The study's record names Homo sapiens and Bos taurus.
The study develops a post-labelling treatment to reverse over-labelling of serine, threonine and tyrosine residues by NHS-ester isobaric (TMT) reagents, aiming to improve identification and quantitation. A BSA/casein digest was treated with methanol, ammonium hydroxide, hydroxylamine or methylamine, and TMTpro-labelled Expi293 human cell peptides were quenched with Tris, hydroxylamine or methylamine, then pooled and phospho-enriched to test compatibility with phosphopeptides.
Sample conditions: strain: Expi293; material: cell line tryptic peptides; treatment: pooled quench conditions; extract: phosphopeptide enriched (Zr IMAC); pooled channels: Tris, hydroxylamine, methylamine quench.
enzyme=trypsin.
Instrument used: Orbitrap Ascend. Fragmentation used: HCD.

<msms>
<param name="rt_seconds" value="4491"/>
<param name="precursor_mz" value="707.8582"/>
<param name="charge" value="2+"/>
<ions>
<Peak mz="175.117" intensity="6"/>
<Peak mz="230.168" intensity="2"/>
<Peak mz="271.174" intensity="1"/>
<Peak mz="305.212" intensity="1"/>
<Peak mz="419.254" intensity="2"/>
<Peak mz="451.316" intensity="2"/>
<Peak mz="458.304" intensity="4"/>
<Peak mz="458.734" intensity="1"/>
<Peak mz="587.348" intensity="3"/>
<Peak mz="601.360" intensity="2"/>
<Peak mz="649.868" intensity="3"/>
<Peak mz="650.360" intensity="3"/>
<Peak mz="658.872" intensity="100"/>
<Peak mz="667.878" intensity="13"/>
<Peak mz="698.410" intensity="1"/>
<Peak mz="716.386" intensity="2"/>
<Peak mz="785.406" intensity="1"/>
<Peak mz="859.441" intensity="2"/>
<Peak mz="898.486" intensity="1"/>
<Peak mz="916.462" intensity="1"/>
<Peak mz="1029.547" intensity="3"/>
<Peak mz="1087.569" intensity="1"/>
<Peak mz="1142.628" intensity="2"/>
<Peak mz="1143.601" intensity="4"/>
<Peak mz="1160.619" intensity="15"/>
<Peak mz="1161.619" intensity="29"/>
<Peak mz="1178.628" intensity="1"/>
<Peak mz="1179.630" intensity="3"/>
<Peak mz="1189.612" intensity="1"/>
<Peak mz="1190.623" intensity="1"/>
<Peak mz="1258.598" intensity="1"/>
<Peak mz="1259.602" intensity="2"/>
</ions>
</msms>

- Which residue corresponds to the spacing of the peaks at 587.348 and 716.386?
  The two peaks differ by 129.038; this matches glutamate (E), residue mass 129.043.

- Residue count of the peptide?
  Its length is 9 residues.

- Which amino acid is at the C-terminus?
  Arginine, symbol R.

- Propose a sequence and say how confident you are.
  [TMTpro]-NLS[Phospho]EEGLLR
Confidence: 99%

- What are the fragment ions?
  175.117 (y1); 271.174 (y2-NH3); 305.212 (whole tag); 419.254 (b1); 458.304 (y4); 587.348 (y5); 601.360 (b3-H3PO4); 658.872 (parent-H3PO4^2); 716.386 (y6); 785.406 (y7-H3PO4); 859.441 (b5-H3PO4); 898.486 (y8-H3PO4); 916.462 (b6-H3PO4); 1029.547 (b7-H3PO4); 1142.628 (b8-H3PO4)

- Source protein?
  General transcription factor 3C polypeptide 1 (GTF3C1, Q12789, Homo sapiens), residues 665 to 673 (shared; other genes: 1).

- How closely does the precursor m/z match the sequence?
  The error is -12.1 ppm, given a calculated m/z of 707.8668.

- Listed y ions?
  y1, y4, y5 and y6.